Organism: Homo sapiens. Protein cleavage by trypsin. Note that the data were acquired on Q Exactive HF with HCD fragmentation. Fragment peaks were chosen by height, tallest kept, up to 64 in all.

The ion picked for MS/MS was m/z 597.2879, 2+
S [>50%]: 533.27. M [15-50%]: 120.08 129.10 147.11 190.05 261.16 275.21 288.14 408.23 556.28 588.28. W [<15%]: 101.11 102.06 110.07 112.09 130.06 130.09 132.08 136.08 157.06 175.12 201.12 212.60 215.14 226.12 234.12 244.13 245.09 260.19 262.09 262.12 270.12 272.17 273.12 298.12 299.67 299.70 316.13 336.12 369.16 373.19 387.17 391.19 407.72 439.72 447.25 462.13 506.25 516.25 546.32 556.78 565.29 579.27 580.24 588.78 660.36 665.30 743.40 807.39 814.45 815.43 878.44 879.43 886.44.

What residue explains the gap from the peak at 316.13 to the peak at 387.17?
Observed 71.04, residue mass 71.04, matched to alanine (A).

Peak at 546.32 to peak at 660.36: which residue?
Taking the difference yields 114.04, in agreement with asparagine (N), residue mass 114.04.

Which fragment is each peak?
147.11 -> y(1), 275.21 -> y(2), 447.25 -> y(4), 546.32 -> y(5), 660.36 -> y(6), 878.44 -> y(8), 439.72 -> y(8) 2+, 316.13 -> b(2), 387.17 -> b(3), 129.10 -> y(1)-H2O, 130.09 -> y(1)-NH3, 743.40 -> y(7)-CH4SO, 407.72 -> y(8)-CH4SO 2+, 298.12 -> b(2)-H2O, 369.16 -> b(3)-H2O, 102.06 -> a(1), 288.14 -> a(2), 565.29 -> p-CH4SO 2+, 588.28 -> p-H2O 2+, 588.78 -> p-NH3 2+, 101.11 -> imm K

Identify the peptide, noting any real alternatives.
EWAM(ox)NVGDKK
Estimated probability: 0.99

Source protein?
Catechol O-methyltransferase (COMT, P21964), residues 87 to 96.